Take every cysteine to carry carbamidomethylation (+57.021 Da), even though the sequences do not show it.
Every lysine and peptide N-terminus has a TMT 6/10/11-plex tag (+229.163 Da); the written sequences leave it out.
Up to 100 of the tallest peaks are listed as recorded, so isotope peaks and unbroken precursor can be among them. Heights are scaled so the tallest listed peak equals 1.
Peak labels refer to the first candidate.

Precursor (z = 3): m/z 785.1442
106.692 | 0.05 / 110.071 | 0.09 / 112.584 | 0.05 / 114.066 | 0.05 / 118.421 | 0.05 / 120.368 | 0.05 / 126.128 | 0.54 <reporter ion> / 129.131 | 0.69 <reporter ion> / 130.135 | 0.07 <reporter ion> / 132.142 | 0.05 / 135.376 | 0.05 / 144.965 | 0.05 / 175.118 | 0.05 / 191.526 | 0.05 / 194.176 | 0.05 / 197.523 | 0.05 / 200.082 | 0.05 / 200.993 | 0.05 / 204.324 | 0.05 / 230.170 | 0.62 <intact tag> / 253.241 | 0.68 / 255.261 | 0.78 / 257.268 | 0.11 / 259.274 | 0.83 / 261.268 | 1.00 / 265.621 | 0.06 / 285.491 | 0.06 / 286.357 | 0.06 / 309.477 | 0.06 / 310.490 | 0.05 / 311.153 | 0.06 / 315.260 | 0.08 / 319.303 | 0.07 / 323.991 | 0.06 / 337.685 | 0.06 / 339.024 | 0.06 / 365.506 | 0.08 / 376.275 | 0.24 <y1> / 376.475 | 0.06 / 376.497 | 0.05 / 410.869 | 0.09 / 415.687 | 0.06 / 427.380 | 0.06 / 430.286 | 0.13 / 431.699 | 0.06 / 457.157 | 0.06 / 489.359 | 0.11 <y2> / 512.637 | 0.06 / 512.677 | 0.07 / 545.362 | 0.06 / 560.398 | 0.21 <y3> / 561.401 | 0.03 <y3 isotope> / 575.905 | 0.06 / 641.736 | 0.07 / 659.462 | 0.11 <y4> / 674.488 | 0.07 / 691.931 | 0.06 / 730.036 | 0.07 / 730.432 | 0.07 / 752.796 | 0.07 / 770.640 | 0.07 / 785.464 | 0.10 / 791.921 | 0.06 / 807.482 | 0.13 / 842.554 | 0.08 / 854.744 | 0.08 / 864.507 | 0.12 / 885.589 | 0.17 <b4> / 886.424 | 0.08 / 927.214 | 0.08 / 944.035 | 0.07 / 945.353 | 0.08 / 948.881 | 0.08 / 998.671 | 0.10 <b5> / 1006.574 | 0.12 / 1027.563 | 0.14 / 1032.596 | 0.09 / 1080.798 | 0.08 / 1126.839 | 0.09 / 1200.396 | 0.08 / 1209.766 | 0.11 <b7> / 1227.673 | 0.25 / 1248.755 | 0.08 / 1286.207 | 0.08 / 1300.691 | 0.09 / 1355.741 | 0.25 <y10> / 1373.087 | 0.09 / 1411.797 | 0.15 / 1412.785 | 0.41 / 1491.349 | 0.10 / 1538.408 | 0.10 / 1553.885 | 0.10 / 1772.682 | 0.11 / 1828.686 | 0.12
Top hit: GQLKLPNQNENVALK [good]
Modified residues: only the fixed ones; Molecular formula: C96[13C]12H184N25[15N]3O29; Error: +0.4 ppm; Intensity explained: 25%; Bond coverage: 7 of 14; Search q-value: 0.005; Protein: Receptor-interacting serine/threonine-protein kinase 5 (MGAL_10B022199, A0A8B6D3Z5); Taxon: Mytilus galloprovincialis; Neutral mass: 2352.411 Da; Order not shown by the fragments: G1-K4, P6-N7, Q8-N11

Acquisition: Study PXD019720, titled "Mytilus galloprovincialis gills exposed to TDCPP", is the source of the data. The sample was taken from Mytilus galloprovincialis. Sample details: run type: fraction series; material: gills; mixed conditions: control, solvent control (acetone) and TDCPP 10 µg/L at 7 and 28 days; extract: high pH reversed-phase peptide fraction; fraction: fraction 7. Protease: trypsin. Spectra from LTQ Orbitrap Elite.